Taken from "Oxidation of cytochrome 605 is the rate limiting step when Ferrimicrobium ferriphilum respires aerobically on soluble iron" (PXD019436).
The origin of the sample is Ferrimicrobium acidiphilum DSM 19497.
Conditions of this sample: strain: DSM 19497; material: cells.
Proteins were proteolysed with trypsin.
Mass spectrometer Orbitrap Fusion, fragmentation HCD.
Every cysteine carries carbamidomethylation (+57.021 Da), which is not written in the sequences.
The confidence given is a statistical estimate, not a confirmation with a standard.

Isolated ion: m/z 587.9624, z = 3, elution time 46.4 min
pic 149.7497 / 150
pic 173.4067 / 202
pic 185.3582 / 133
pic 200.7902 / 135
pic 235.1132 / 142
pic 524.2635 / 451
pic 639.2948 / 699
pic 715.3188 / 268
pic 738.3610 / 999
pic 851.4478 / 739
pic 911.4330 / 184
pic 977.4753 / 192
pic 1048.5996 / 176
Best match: EDEIIDPVIVDFMAR, 90%
Elemental formula: C78H124N18O26S | Theoretical neutral mass: 1760.8655 Da | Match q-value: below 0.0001 | Organism: Ferrimicrobium acidiphilum
Fragment annotation: y4 524.26; y5 639.29; b6 715.32; y6 738.36; y7 851.45; b8 911.43